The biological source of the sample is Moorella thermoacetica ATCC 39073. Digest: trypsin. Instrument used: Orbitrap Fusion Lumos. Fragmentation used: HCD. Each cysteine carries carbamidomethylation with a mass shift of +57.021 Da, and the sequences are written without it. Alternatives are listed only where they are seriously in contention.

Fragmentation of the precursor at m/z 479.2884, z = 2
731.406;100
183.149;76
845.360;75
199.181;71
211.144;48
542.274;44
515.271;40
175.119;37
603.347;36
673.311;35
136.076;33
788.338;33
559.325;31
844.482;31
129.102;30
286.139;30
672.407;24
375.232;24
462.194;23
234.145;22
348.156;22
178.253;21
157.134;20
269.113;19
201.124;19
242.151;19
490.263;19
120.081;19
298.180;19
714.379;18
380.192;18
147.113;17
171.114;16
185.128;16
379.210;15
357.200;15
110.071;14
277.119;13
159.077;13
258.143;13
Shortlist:
1. LIQLDISR (0.99)
PTMs: none
Calculated monoisotopic mass: 956.5655 Da
Error: -3.4 ppm
Intensity explained: 29%
Backbone bonds with an ion: 6 of 7
Fragment annotation: 731.406 y6 | 199.181 a2 | 175.119 y1 | 603.347 y5 | 844.482 y7 | 375.232 y3 | 490.263 y4 | 714.379 y6-NH3 | 357.200 y6-H2O²⁺
Likely co-fragmented peptide: LGDMYGFR (2+, m/z 479.73): 171.114 b2 | 286.139 b3 | 379.210 y3 | 542.274 y4 | 673.311 y5 | 788.338 y6 | 845.360 y7